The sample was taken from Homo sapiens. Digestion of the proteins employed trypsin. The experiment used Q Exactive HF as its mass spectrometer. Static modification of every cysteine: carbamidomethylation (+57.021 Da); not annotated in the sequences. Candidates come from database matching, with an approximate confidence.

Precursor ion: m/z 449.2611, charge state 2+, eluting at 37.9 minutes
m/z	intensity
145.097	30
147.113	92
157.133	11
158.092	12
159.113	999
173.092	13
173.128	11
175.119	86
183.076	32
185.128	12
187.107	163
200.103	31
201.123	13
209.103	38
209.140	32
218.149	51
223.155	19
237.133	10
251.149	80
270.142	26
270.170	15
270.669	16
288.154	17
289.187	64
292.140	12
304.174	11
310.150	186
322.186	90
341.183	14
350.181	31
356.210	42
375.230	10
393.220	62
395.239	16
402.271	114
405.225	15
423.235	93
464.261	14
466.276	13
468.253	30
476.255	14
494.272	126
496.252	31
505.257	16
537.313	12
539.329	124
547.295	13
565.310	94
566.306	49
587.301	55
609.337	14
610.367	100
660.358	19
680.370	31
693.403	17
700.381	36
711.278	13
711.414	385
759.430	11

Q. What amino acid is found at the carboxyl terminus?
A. Lysine, symbol K.

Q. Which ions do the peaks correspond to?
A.
147.113: y1
218.149: y2
289.187: y3
402.271: y4
539.329: y5
270.170: y5^2+
610.367: y6
711.414: y7
356.210: y7^2+
187.107: b2
288.154: b3
496.252: b5
609.337: b6
680.370: b7
201.123: y2-17
693.403: y7-18
270.142: b3-18
341.183: b4-18
159.113: a2
468.253: a5
145.097: int TA-28
157.133: int LA-28
173.092: int TA
185.128: int LA
209.103: int AH
223.155: int HL-28
251.149: int HL
292.140: int TAH-18
310.150: int TAH
322.186: int AHL
423.235: int TAHL

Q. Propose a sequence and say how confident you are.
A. SVTAHLAAK, almost certain, 99%

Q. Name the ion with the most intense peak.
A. The identity of the m/z 159.113 peak is a2: the first 2 residues (SV), charge 1+, minus CO.

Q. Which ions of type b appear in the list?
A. b2, b3, b5, b6 and b7.

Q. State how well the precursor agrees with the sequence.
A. The deviation from the calculated m/z of 449.2613 is -0.4 ppm.